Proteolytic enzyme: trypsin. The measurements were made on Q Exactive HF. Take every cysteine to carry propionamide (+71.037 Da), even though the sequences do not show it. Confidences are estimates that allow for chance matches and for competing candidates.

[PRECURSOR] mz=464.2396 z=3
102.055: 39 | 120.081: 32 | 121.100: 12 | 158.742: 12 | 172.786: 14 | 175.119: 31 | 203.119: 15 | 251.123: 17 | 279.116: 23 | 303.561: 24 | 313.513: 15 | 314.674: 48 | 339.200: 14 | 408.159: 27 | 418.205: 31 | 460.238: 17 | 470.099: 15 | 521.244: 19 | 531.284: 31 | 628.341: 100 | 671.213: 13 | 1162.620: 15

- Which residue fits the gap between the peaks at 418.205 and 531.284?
  Here the gap is 113.079, a match for leucine or isoleucine (L/I) with its residue mass of 113.084.

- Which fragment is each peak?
  175.119	y1
418.205	y3
531.284	y4
628.341	y5
314.674	y5²⁺
279.116	b2
408.159	b3
521.244	b4
251.123	a2
102.055	immonium E
120.081	immonium F

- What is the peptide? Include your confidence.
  {"FMELLEPLNER": 0.99}

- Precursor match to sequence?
  The expected m/z is 464.2394, making the error +0.5 ppm.